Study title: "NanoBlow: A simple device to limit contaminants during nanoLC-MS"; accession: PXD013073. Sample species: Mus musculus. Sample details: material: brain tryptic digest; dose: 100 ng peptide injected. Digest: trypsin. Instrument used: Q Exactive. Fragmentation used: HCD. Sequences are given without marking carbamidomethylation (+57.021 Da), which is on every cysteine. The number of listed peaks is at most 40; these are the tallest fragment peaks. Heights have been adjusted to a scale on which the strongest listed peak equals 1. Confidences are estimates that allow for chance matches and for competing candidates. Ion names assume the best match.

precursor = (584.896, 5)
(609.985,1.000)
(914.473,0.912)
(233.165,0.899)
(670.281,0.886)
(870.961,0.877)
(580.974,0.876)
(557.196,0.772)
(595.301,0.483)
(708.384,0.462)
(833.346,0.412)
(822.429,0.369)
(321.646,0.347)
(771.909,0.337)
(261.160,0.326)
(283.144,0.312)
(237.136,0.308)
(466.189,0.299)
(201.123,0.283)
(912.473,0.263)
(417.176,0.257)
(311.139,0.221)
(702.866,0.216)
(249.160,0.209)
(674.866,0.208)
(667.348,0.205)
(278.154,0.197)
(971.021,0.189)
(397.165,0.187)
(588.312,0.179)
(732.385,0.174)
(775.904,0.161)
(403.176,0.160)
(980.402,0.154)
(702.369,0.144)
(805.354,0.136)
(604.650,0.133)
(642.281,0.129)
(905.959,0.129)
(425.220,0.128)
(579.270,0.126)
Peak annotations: 278.154 -> y2; 425.220 -> y3; 667.348 -> y5; 674.866 -> y11++; 771.909 -> y13++; 822.429 -> y14++; 870.961 -> y15++; 580.974 -> y15+++; 914.473 -> y16++; 609.985 -> y16+++; 971.021 -> y17++; 237.136 -> b2; 397.165 -> b3; 557.196 -> b4; 670.281 -> b5; 833.346 -> b6; 417.176 -> b6++; 980.402 -> b7; 905.959 -> y16-NH3++; 642.281 -> a5; 805.354 -> a6; 201.123 -> internal-IS; 233.165 -> internal-FI-CO; 261.160 -> internal-FI; 283.144 -> internal-YF-CO; 311.139 -> internal-YF
Best hit: VHCCLYFISPTGHSLRPLDLEFMK - confident
Share of listed intensity explained: 76%
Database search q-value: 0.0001
Protein match: Neuronal-specific septin-3 (Septin3, Q9Z1S5)
Position in protein: 171-194
Taxon: Mus musculus
Measured neutral mass: 2919.444 Da